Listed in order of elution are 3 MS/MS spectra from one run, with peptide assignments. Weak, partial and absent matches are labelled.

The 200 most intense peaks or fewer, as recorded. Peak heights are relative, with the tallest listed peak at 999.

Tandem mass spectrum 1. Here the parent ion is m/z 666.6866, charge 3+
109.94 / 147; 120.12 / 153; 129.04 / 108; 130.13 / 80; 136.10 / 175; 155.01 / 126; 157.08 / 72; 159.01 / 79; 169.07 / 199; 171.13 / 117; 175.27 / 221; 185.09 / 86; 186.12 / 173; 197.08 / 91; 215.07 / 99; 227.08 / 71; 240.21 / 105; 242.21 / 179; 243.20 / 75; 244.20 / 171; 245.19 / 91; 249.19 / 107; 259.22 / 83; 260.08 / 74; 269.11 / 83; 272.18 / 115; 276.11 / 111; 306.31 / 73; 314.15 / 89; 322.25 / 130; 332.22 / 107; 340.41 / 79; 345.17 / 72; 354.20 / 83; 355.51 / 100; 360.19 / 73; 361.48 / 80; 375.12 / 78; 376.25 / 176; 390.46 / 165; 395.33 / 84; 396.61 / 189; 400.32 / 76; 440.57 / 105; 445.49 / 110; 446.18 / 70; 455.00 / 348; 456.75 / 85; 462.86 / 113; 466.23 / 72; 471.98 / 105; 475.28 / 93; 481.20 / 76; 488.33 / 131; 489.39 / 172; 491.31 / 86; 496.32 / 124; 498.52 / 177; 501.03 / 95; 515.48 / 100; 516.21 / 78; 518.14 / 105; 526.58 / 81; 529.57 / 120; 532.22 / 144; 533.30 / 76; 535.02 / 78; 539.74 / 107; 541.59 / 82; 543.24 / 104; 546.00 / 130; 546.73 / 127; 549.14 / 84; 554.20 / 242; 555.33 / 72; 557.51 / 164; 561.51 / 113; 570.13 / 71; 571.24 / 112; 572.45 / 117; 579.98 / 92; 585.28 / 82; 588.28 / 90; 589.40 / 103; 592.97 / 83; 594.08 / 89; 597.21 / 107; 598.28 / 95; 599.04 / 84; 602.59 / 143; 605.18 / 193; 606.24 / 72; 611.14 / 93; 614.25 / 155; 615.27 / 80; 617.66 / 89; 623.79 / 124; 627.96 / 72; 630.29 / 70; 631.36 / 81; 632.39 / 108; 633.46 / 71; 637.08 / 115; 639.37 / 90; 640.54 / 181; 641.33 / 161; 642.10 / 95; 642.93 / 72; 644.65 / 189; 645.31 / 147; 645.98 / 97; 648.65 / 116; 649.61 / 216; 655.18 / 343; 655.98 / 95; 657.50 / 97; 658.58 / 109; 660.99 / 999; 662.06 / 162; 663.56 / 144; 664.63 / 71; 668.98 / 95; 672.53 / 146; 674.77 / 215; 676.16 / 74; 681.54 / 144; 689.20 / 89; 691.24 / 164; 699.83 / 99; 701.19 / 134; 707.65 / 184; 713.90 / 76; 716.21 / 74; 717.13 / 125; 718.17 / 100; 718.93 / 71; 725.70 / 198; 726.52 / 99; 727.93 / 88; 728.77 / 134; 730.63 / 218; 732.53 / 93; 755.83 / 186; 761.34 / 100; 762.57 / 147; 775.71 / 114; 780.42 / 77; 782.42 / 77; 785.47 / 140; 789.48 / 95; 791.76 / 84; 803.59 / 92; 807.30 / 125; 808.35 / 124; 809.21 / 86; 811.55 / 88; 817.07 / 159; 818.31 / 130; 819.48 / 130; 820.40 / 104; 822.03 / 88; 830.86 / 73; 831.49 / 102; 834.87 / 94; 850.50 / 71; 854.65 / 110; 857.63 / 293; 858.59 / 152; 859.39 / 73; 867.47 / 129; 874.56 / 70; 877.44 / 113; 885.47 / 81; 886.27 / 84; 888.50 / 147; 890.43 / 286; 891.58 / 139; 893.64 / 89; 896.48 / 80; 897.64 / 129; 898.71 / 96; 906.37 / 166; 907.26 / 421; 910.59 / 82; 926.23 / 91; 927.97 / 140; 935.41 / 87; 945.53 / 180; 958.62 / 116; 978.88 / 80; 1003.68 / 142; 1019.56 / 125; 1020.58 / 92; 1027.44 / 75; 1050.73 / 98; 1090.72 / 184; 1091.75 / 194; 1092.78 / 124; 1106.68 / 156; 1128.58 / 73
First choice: EREKEVHSLC(cam)ELLISR
Chance of being right: 75%
Matched peaks:
660.99  precursor-H2O+++
455.00  b7++
655.18  y11-H2O++
175.27  y1
730.63  y6
1090.72  y9
672.53  b5
1003.68  y8
488.33  y4
546.00  y9++ or b9-H2O++

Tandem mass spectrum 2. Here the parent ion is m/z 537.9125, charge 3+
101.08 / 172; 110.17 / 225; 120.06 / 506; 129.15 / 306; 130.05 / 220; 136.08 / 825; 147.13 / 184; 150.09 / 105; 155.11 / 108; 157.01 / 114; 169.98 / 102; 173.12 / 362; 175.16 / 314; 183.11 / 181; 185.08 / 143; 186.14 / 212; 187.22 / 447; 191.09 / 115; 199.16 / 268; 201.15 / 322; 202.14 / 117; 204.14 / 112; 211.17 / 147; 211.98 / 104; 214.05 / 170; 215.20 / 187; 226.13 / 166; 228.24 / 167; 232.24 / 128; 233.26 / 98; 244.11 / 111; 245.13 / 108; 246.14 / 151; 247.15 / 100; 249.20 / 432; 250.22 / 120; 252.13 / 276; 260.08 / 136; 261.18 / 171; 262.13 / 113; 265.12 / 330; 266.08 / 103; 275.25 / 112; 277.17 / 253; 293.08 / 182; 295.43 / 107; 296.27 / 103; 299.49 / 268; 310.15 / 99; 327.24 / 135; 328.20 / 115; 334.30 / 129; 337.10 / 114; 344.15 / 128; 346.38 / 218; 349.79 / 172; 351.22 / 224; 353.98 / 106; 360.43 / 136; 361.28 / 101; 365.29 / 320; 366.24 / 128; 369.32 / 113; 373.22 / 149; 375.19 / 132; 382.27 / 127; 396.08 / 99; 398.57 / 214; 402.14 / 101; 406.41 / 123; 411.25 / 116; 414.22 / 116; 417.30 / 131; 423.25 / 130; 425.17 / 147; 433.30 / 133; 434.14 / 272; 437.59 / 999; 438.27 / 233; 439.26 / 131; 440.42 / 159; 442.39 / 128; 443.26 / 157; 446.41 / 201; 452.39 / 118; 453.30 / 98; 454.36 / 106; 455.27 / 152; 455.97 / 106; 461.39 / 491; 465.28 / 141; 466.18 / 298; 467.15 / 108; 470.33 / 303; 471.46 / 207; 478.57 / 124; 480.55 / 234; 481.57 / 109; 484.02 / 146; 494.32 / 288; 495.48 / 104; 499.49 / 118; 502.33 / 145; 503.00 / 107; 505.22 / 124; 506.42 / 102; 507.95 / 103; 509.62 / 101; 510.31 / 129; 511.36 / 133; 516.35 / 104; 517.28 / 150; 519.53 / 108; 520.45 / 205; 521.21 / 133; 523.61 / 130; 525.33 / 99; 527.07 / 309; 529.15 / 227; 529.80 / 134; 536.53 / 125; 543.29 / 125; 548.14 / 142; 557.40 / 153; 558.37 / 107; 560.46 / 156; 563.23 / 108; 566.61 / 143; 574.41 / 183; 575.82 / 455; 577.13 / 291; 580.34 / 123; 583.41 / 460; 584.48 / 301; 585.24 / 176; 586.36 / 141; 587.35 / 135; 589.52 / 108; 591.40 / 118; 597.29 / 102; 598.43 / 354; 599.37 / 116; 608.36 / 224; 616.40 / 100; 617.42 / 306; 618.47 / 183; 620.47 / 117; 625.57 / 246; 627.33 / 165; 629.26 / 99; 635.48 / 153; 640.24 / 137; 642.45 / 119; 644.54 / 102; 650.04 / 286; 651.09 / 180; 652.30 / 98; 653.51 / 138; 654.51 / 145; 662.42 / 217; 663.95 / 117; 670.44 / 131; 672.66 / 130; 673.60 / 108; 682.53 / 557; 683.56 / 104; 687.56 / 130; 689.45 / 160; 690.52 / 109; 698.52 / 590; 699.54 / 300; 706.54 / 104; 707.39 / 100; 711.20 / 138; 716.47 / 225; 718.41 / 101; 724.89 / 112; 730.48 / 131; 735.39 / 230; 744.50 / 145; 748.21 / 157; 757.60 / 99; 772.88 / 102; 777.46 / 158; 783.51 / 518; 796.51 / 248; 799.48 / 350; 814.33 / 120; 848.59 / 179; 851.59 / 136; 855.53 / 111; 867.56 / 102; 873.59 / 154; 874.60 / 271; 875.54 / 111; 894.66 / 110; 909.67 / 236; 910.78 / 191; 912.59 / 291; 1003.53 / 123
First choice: not identified

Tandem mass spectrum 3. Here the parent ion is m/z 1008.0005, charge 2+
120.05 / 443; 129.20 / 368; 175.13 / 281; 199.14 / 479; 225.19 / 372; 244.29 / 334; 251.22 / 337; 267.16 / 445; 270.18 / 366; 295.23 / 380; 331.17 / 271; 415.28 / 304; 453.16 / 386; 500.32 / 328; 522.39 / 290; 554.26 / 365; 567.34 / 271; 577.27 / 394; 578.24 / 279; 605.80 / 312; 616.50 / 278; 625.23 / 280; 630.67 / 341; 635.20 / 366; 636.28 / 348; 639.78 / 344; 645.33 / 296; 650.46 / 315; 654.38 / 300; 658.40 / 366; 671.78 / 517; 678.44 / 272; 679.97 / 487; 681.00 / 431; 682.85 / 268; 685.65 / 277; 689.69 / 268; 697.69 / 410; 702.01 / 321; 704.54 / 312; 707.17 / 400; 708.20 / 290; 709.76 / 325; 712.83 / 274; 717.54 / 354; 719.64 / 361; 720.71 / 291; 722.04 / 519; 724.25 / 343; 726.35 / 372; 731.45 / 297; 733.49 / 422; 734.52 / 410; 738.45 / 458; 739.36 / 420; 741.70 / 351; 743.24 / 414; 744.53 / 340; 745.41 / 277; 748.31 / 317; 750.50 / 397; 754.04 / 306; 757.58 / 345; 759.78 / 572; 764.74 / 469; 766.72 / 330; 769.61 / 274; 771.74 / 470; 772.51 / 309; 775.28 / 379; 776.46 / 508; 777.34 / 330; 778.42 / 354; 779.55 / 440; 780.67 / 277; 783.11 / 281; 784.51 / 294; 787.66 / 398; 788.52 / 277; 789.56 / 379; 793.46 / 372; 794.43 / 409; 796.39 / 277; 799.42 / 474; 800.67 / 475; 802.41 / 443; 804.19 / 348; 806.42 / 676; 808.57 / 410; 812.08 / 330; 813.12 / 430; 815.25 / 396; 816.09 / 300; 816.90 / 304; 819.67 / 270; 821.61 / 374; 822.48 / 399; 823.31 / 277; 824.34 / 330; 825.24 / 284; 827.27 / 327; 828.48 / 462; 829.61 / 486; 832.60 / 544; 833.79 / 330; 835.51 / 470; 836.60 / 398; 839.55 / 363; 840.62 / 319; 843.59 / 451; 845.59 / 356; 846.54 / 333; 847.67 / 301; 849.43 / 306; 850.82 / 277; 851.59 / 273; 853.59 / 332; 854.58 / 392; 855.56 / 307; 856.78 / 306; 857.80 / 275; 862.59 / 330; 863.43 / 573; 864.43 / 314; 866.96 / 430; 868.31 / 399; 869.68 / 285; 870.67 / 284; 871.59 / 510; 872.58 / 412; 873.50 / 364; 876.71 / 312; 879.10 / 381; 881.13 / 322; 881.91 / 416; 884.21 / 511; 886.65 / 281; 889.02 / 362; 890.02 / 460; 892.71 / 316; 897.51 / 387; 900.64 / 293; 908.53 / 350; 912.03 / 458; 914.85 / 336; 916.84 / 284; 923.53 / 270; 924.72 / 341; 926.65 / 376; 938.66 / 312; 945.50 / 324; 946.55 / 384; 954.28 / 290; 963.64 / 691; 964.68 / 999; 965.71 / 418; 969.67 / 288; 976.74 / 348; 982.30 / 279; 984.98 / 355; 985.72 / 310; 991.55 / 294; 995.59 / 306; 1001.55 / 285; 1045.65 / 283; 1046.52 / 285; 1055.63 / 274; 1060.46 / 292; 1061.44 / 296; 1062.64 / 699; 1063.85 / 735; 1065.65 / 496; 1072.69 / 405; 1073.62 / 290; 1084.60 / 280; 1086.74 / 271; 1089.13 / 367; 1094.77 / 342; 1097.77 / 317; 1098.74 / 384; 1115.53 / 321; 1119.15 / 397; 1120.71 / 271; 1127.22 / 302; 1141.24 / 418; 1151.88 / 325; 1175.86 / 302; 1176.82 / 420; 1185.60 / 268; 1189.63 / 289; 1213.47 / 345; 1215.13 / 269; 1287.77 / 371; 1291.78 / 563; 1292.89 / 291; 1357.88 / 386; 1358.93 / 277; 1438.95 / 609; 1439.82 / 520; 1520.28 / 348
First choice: none found

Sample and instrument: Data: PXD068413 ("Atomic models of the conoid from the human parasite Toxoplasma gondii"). The sample material stems from Toxoplasma gondii. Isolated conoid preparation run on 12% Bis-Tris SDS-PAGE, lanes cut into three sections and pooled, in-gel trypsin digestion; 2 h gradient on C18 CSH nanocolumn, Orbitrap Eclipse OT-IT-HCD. Digested with trypsin. The mass spectrometer used for acquisition was Orbitrap Eclipse. The fragment scans are low resolution (about ±0.5 m/z).